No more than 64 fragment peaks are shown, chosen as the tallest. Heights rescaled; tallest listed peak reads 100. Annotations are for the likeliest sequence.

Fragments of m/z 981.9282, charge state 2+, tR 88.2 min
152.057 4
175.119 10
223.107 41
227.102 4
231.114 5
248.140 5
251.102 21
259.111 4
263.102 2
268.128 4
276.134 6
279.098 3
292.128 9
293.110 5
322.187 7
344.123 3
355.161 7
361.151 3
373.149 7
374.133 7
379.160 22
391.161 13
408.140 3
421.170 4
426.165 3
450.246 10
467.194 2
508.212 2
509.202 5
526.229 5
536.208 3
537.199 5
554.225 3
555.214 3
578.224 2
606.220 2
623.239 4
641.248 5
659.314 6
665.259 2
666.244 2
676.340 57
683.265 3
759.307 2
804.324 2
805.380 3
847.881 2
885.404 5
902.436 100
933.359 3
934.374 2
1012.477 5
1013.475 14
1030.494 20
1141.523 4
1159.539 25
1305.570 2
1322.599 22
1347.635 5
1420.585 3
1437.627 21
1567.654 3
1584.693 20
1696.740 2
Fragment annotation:
| m/z | ion |
|---|---|
| 175.12 | y1 |
| 322.19 | y2 |
| 450.25 | y3 |
| 676.34 | y5 |
| 805.38 | y6 |
| 902.44 | y7 |
| 1030.49 | y8 |
| 1159.54 | y9 |
| 1322.60 | y10 |
| 1437.63 | y11 |
| 1584.69 | y12 |
| 251.10 | b2 |
| 379.16 | b3 |
| 526.23 | b4 |
| 804.32 | b6 |
| 933.36 | b7 |
| 659.31 | y5-17 |
| 885.40 | y7-17 |
| 1012.48 | y8-18 |
| 1013.48 | y8-17 |
| 1141.52 | y9-18 |
| 1305.57 | y10-17 |
| 1567.65 | y12-17 |
| 847.88 | y13-18^2+ |
| 361.15 | b3-18 |
| 509.20 | b4-17 |
| 623.24 | b5-18 |
| 223.11 | a2 |
| 227.10 | internal-PE |
| 248.14 | internal-QF-28 |
| 263.10 | internal-FD |
| 276.13 | internal-QF |
| 279.10 | internal-DY |
| 292.13 | internal-YQ |
| 293.11 | internal-YE |
| 355.16 | internal-EQP |
| 391.16 | internal-QFD |
| 408.14 | internal-DYE |
| 421.17 | internal-YEQ |
| 426.17 | internal-FDY |
| 554.23 | internal-YQFD |
Top candidate: SYQFDYEQPEPEQFR
P(correct): 0.99
Modifications: none
Chemical formula: C89H119N21O30
Precursor error: -0.7 ppm
Bond coverage: 12 of 14
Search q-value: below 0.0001
Source protein: histidine kinase (ntrY, Q5LRN9)
Position in protein: 216-230
Species: Ruegeria pomeroyi
Neutral mass: 1961.842 Da
Residues whose order the peaks leave open: S1-Y2, P11-E12

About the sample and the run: Organisms in this study: Alteromonas macleodii and Ruegeria pomeroyi DSS-3. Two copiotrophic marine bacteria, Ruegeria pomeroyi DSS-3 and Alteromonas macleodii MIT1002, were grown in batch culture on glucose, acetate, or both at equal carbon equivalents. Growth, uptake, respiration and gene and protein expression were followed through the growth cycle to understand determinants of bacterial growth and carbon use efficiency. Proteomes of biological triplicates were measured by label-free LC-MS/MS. Sample details: strain: DSS-3; material: cells; medium: glucose + acetate. Proteins were proteolysed with trypsin. Acquisition instrument: Orbitrap Fusion.